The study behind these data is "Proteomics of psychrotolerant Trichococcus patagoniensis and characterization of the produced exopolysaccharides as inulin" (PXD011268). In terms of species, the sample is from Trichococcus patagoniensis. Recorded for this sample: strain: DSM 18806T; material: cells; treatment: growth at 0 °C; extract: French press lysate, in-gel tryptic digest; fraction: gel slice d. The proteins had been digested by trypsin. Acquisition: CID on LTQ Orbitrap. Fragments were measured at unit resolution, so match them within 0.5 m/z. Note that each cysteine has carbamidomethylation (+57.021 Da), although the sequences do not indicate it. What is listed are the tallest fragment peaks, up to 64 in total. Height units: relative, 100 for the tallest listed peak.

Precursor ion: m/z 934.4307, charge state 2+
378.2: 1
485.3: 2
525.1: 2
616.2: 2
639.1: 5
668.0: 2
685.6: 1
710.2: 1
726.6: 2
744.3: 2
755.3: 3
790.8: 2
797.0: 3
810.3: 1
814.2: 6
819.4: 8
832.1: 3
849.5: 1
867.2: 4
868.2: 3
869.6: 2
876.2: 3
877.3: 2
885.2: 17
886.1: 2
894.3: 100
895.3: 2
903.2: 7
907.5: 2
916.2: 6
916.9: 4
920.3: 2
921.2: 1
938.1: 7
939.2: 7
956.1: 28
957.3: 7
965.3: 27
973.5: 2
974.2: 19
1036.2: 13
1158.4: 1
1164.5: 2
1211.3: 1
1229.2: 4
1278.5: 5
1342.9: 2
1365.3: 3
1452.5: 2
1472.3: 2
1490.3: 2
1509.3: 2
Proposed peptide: ETGAGSSNQAAPSANFGSSK
Certainty: 99%
Mods: none; Precursor error: +6.7 ppm; Matched intensity: 78%; Backbone bonds with an ion: 14 of 19; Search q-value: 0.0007; Protein match: Single-stranded DNA-binding protein (C8U37_11359, A0A2T5IIM9); Protein positions: 115-134; Precursor neutral mass: 1866.847 Da; Residues the ladder does not order: E1-T2, G3-A4, G17-K20
Identified fragments:
- y5, 525.1
- y6, 639.1
- y7, 710.2
- y8, 797.0
- y9, 894.3
- y10, 965.3
- y11, 1036.2
- y12, 1164.5
- y13, 1278.5
- y14, 1365.3
- y15, 1452.5
- y16, 1509.3
- y16++, 755.3
- y18++, 819.4
- b9, 832.1
- b10, 903.2
- b11, 974.2
- b14, 1229.2
- b16, 1490.3
- y9-H2O, 876.2
- b9-H2O, 814.2
- b10-H2O, 885.2
- b11-H2O, 956.1
- y9 13C, 895.3